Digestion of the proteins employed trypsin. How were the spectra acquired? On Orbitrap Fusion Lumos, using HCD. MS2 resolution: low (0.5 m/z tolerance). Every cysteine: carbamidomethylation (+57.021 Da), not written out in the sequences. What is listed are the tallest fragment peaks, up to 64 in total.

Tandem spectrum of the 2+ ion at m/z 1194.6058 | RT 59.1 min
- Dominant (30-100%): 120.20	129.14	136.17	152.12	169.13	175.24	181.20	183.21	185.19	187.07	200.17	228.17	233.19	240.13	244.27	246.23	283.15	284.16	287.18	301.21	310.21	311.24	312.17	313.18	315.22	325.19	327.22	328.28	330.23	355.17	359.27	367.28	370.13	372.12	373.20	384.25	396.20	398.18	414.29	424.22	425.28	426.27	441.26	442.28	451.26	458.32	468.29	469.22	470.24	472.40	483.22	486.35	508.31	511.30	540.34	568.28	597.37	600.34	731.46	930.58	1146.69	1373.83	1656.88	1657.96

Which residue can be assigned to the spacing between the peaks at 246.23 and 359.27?
The interval measures 113.04 and matches leucine or isoleucine (L/I), residue mass 113.08.

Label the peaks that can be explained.
y1 +R: 175.24
y2 +A: 246.23
y3 +I: 359.27
y4 +L: 472.40
y5 +Q: 600.34
y6 +M: 731.46
y8 +AQ: 930.58
y10 +SE: 1146.69
y12 +NL: 1373.83
y15 +PAD: 1656.88
b4: 330.23
b6 +GV: 486.35
b4-H2O: 312.17
b6-H2O: 468.29
imm(F): 120.20

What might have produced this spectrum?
{"GNSAGVVFPADNLSEAQMQLIAR": "99%"}